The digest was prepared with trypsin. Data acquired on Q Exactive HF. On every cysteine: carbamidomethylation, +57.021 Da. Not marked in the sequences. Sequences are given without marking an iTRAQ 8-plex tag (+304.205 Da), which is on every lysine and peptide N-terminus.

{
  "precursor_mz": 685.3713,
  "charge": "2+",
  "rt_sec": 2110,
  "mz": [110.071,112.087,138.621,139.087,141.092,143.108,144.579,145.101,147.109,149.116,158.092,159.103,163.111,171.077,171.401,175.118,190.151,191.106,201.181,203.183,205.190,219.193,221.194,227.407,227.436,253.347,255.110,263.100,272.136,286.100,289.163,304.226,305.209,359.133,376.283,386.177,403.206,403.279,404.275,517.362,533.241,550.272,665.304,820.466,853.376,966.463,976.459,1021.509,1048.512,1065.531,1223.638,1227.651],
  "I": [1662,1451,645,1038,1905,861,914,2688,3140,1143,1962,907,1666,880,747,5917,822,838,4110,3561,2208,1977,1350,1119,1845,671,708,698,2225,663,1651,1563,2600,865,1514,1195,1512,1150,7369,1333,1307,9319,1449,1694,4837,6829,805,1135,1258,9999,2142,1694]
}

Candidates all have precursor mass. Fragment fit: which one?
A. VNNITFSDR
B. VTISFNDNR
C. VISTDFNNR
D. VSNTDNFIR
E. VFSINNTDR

C - VISTDFNNR. Tally of matched b and y ions: 3 for A, 5 for B, 10 for C, 3 for D and 3 for E.

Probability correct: 99%
Marked peaks: 112.09 is immonium R-NH3, 158.09 is y1-NH3, 175.12 is y1, 263.10 is internal DF, 272.14 is y2-NH3, 289.16 is y2, 305.21 is whole tag, 376.28 is a1, 386.18 is y3-NH3, 403.21 is y3, 404.28 is b1, 517.36 is b2, 533.24 is y4-NH3, 550.27 is y4, 665.30 is y5, 820.47 is b5, 853.38 is y7, 966.46 is y8